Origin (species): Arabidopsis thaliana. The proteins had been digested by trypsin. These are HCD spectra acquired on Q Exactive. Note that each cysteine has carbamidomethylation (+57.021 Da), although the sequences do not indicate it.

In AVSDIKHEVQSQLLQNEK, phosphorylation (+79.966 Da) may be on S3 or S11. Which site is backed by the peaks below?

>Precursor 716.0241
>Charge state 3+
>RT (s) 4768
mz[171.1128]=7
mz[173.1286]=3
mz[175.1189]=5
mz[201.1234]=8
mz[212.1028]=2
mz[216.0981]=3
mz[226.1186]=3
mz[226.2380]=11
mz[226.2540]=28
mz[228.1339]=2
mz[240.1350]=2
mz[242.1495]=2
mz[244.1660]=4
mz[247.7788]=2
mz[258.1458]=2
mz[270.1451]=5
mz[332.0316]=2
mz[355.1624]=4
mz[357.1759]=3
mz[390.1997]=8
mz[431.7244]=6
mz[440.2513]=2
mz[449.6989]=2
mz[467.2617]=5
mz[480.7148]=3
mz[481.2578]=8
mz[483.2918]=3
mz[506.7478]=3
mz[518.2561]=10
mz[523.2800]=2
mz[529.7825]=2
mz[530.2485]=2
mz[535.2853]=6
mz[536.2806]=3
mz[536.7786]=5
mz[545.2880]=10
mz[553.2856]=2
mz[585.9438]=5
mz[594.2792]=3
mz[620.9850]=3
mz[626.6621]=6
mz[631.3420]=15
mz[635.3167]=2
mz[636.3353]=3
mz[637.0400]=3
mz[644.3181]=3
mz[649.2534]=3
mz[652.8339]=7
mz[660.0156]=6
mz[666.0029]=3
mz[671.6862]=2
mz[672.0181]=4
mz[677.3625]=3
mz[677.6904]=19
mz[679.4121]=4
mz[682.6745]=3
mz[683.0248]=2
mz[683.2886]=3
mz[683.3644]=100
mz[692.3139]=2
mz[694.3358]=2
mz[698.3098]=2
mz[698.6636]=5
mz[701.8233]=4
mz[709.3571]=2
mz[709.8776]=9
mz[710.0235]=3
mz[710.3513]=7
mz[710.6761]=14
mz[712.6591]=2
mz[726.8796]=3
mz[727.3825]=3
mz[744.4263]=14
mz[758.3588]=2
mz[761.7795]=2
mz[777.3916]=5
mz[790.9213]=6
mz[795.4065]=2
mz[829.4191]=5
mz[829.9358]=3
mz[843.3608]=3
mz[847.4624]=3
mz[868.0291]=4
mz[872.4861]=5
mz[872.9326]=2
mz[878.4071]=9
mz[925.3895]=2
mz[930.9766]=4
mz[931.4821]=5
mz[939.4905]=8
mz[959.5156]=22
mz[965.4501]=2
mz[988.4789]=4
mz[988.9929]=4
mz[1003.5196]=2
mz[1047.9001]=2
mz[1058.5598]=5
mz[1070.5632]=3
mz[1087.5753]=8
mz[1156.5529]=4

The ion evidence from y13++ at 790.9213, y8 at 959.5156 and y9 at 1087.5753 matches a modified S3 and not a modification on S11. The peptide is AVS(ph)DIKHEVQSQLLQNEK, with the modification on S3.

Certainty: 0.99
Labelled peaks: b2 (171.11), int QS (216.10), int VQ (228.13), b3-H3PO4 (240.14), int QL (242.15), y2-H2O (258.15), b4-H3PO4 (355.16), int EVQ (357.18), y3 (390.20), b8-H3PO4++ (431.72), b8++ (480.71), b9-H3PO4++ (481.26), int QLLQ (483.29), y4 (518.26), b9++ (530.25), y9-H2O++ (535.29), b10-H3PO4++ (545.29), b10++ (594.28), y5 (631.34), b12-H3PO4++ (652.83), parent-H3PO4+++ (683.36), b12++ (701.82), parent-H2O+++ (710.02), parent-NH3+++ (710.35), y12++ (726.88), y12++ iso1 (727.38), y6 (744.43), b13++ (758.36), y13++ (790.92), y14++ (847.46), y7 (872.49), y16-H3PO4++ (939.49), y8 (959.52), y16++ (988.48), y9 (1087.58)